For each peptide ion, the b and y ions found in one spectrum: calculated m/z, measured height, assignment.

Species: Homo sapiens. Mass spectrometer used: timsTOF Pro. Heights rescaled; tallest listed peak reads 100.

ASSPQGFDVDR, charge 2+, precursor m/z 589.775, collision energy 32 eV
<pre>
[389.214:41] = y(3);
[504.241:50] = y(4);
[651.310:41] = y(5);
[708.331:100] = y(6);
[836.390:31] = y(7);
[933.442:37] = y(8);
[1020.474:27] = y(9)
</pre>

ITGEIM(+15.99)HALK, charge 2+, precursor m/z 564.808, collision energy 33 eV
<pre>
[615.328:54] = y(5);
[728.412:59] = y(6);
[857.455:33] = y(7);
[914.476:100] = y(8);
[1015.524:70] = y(9)
</pre>

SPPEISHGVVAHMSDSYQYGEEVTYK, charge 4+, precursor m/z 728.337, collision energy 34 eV
<pre>
[320.171:79] = y(5)^2;
[411.224:76] = y(3);
[510.292:27] = y(4);
[639.335:88] = y(5);
[671.832:78] = b(13)^2;
[768.377:100] = y(6);
[772.862:15] = b(15)^2;
[816.378:52] = b(16)^2;
[825.399:61] = y(7);
[897.909:83] = b(17)^2;
[961.939:46] = b(18)^2;
[988.462:87] = y(8);
[1003.521:34] = b(10);
[1043.470:53] = b(19)^2;
[1074.558:47] = b(11);
[1116.521:45] = y(9);
[1194.034:61] = y(21)^2
</pre>

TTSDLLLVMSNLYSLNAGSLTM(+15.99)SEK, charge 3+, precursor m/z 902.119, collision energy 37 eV
<pre>
[510.223:69] = y(4);
[518.246:78] = b(5);
[527.248:64] = y(10)^2;
[611.271:37] = y(5);
[631.330:55] = b(6);
[708.837:85] = y(13)^2;
[744.414:74] = b(7);
[811.387:57] = y(7);
[843.482:100] = b(8);
[865.917:50] = y(16)^2;
[868.408:35] = y(8);
[939.445:93] = y(9);
[974.523:61] = b(9);
[1037.513:59] = y(19)^2;
[1053.488:7] = y(10);
[1166.572:40] = y(11);
[1175.598:41] = b(11);
[1253.604:91] = y(12)
</pre>